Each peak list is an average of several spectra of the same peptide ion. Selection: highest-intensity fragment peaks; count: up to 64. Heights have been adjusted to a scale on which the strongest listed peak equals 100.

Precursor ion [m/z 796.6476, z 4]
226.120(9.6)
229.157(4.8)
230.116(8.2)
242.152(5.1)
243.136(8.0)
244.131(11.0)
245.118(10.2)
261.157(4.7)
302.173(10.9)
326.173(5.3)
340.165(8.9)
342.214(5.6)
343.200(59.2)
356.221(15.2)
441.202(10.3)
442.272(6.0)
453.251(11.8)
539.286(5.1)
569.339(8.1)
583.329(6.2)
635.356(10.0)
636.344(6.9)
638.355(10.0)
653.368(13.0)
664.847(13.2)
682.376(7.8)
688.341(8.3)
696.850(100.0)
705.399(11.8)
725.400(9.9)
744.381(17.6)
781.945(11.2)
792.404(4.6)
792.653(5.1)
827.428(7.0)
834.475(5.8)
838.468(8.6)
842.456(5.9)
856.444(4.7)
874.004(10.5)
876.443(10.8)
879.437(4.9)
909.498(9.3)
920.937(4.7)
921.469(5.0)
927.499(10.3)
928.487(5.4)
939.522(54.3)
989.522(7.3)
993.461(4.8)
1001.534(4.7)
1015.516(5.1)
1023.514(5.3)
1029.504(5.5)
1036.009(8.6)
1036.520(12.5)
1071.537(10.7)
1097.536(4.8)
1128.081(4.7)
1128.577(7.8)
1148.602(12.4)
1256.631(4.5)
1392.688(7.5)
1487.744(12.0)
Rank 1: QTLDVPSIHFDSAWVPYTHFHPIYQGK
Reliability: 0.90
PTMs: none | Chemical formula: C151H211N37O40 | Matched intensity: 26%
Ion assignments: 230.116 b2, 326.173 b3-NH3, 343.200 b3, 441.202 b4-NH3, 539.286 b5-H2O, 636.344 b6-H2O, 705.399 y6, 744.381 y12++, 792.404 precursor-NH3++++, 792.653 precursor-NH3++++ iso1, 842.456 y7, 876.443 y22+++, 989.522 y8, 1023.514 y17++, 1029.504 b18++, 1256.631 y21-H2O++, 1487.744 y12

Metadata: The sample was prepared from Escherichia coli. The spectra were recorded with HCD fragmentation.